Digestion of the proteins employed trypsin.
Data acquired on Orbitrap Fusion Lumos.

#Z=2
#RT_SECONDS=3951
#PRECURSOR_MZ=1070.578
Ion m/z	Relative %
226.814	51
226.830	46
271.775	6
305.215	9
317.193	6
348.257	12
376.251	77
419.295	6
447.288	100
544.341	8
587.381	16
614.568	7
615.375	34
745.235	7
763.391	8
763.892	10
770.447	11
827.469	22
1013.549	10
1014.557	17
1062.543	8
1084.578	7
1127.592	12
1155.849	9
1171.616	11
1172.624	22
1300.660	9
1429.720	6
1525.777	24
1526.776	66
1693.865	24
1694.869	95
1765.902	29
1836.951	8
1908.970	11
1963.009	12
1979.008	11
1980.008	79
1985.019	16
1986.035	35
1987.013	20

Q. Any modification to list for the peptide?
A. Yes. On the peptide: a TMTpro tag on the N-terminus.

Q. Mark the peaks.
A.
b2 447.288
b1 376.251
b4 615.375
y15 1525.777
y17 1693.865
y9 827.469
a4 587.381
a1 348.257
b9 1127.592
y8 770.447
y12 1171.616
y10 1013.549
y15^2+ iso1 763.892
intact tag 305.215
y13 1300.660
y15^2+ 763.391
b3 544.341
y11 1084.578
a2 419.295
y3 317.193

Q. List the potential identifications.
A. [TMTpro]-AAPAPQESAWGPAATIAAR (very high)